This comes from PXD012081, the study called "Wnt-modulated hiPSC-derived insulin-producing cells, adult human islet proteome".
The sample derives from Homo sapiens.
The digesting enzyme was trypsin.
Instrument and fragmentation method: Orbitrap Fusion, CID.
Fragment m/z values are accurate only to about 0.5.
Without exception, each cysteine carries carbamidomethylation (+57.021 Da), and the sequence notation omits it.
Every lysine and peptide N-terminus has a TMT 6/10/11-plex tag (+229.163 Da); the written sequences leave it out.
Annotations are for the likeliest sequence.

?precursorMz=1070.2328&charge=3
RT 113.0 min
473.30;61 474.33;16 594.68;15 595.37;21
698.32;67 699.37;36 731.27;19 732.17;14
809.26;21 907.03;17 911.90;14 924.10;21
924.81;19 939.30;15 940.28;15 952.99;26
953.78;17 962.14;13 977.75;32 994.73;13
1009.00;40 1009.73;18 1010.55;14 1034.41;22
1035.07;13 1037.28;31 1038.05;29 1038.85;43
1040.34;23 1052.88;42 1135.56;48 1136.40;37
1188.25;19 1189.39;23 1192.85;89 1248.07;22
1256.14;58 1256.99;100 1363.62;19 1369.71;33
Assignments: 473.30 y2, 474.33 y2 M+1, 594.68 b8^2, 698.32 y4, 699.37 y4 M+1, 731.27 b4, 924.10 b14^2, 939.30 y6, 1009.00 b16^2, 1037.28 b17^2, 1038.85 y7, 1135.56 y8 or b19^2, 1192.85 y9, 1256.14 b21^2
Plausible peptides:
#1 TREDNDLDSQVSQEGLGPVLQPQPK (prob. 90%)
PTMs: only the fixed ones
Theoretical neutral mass: 3207.6777 Da
Mass error: -0.4 ppm
Share of listed intensity explained: 47%
Bonds covered: 9 of 24
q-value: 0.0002
Source protein: HCLS1-associated protein X-1 (HAX1, O00165)
Taxon: Homo sapiens